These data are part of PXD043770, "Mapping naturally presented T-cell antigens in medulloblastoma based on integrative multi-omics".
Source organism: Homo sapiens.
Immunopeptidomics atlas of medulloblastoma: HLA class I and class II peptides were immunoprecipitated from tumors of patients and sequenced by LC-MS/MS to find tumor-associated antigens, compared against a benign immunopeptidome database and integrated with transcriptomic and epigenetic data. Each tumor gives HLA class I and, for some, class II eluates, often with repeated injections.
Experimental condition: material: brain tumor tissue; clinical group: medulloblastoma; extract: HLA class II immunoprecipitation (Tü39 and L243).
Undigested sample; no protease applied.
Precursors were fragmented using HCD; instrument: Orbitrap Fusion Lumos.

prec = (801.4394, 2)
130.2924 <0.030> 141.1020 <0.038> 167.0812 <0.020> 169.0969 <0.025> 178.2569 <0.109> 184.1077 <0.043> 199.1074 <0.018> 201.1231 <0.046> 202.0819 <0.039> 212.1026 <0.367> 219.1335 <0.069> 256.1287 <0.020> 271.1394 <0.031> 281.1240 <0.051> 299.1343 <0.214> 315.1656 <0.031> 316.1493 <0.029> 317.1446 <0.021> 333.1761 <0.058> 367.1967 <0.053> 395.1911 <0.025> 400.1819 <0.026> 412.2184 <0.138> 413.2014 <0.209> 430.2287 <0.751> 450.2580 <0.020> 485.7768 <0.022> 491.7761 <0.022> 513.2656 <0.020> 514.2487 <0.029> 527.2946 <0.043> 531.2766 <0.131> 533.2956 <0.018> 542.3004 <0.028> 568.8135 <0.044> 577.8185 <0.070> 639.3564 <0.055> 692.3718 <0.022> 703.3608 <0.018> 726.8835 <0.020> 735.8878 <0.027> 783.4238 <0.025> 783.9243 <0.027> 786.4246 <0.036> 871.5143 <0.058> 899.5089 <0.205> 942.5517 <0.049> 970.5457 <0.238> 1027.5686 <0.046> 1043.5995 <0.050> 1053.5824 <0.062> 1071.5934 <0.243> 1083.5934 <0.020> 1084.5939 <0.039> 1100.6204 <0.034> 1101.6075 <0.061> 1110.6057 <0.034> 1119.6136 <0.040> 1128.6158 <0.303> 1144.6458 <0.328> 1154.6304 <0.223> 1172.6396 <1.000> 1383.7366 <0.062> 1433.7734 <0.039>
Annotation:
219.1335 → y2 +SL
333.1761 → y3 +N
430.2287 → y4 +P
531.2766 → y5 +T
703.3608 → y7 +AT
1119.6136 → y10 +RFL
1433.7734 → y13 +SNL
169.0969 → b2 +AP
256.1287 → b3 +S
639.3564 → b6 +NLR
786.4246 → b7 +F
899.5089 → b8 +L
450.2580 → b8++
970.5457 → b9 +A
485.7768 → b9++
1071.5934 → b10 +T
1172.6396 → b11 +T
1383.7366 → b13 +PN
692.3718 → b13++
735.8878 → b14++ +S
201.1231 → y2-H2O
315.1656 → y3-H2O
316.1493 → y3-NH3
412.2184 → y4-H2O
413.2014 → y4-NH3
513.2656 → y5-H2O
514.2487 → y5-NH3
1101.6075 → y10-H2O
1053.5824 → b10-H2O
527.2946 → b10-H2O++
1154.6304 → b11-H2O
577.8185 → b11-H2O++
726.8835 → b14-H2O++
141.1020 → a2
871.5143 → a8
942.5517 → a9
1043.5995 → a10
1144.6458 → a11
184.1077 → internal-PN-CO
199.1074 → internal-TP
202.0819 → internal-SN
212.1026 → internal-PN
281.1240 → internal-PSN-H2O
299.1343 → internal-PSN
400.1819 → internal-TPNS
Sequences that fit: {"APSNLRFLATTPNSL": "99%"}
Chemical formula: C71H116N20O22; Calculated monoisotopic mass: 1600.8573 Da; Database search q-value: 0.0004; Species: Homo sapiens; Observed mass: 1600.864 Da